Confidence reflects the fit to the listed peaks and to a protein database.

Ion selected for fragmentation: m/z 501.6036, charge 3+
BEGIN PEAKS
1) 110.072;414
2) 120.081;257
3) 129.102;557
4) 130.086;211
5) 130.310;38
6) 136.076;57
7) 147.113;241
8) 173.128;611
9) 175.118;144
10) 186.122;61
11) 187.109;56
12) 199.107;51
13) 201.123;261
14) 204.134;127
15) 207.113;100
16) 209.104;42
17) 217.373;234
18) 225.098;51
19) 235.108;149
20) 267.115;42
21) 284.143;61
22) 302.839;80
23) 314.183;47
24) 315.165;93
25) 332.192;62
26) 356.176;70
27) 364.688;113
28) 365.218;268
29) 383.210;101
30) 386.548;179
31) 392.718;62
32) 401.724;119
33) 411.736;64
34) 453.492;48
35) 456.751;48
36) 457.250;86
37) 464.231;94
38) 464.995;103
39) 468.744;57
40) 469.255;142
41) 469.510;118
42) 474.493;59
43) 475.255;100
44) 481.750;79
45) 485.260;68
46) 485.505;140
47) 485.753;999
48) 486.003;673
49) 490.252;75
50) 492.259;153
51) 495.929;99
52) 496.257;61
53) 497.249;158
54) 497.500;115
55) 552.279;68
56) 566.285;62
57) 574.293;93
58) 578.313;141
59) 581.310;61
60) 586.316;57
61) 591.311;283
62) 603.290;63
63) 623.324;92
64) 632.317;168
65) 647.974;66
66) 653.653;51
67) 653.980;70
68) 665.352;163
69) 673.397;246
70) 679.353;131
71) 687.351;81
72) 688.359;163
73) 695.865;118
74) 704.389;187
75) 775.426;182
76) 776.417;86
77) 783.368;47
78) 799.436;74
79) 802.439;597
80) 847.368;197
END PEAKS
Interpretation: KEVYAHAGTTLQGK
Probability correct: 0.99
PTMs: none | Calculated monoisotopic mass: 1501.7889 Da | Precursor mass error: +0.1 ppm | Precursor neutral mass: 1501.789 Da | Order taken from the database: K1-E2, V3-Y4, G8-L11
Annotation:
147.113: y1
204.134: y2
332.192: y3
704.389: y7
775.426: y8
456.751: y9++
492.259: y10++
623.324: y12++
591.311: b5
364.688: b6++
586.316: b11++
129.102: y1-H2O
130.086: y1-NH3
186.122: y2-H2O
187.109: y2-NH3
314.183: y3-H2O
315.165: y3-NH3
574.293: b5-NH3
356.176: b6-NH3++
495.929: parent-NH3+++
110.072: H immonium
136.076: Y immonium

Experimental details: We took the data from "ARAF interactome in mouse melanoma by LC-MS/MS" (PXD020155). Species sampled: Mus musculus. Conditions of this sample: strain: NRAS-mutated mouse melanoma cells; material: cultured melanoma cells; medium: HAM F-12 with 10% fetal bovine serum; extract: anti-ARAF immunoprecipitation, on-bead tryptic digest. The peptides come from proteins digested with trypsin. Instrument used: Q Exactive HF-X. Fragmentation used: HCD.